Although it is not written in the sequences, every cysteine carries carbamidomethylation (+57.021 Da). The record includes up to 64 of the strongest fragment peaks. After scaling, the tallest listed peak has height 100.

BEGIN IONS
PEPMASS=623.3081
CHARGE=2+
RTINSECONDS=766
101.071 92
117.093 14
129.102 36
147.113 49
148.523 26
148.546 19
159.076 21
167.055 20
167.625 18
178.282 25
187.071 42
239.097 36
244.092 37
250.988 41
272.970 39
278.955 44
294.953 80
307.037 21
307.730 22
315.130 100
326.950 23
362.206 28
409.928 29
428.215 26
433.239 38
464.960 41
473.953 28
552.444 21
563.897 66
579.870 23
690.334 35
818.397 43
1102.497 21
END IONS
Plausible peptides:
#1 ADQLQEQASQK (prob. 99%)
Molecular formula: C50H84N16O21
Theoretical neutral mass: 1244.5997 Da
Precursor mass error: +1.6 ppm
Intensity explained: 42%
Cleavages seen: 7 of 10
Precursor neutral mass: 1244.602 Da
Order not fixed by the main ion series: A1-D2, E6-Q7, S9-Q10
Peak annotations:
101.071  Q immonium
129.102  y1-H2O
147.113  y1
159.076  a2
187.071  b2
315.130  b3
362.206  y3
428.215  b4
433.239  y4
690.334  y6
818.397  y7

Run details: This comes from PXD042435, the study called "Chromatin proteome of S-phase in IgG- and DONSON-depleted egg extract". The sample was obtained from Xenopus laevis. The sample: material: egg extract replicating chromatin; fraction: band 02. The proteins were cleaved with trypsin. The experiment used Orbitrap Fusion Lumos as its mass spectrometer.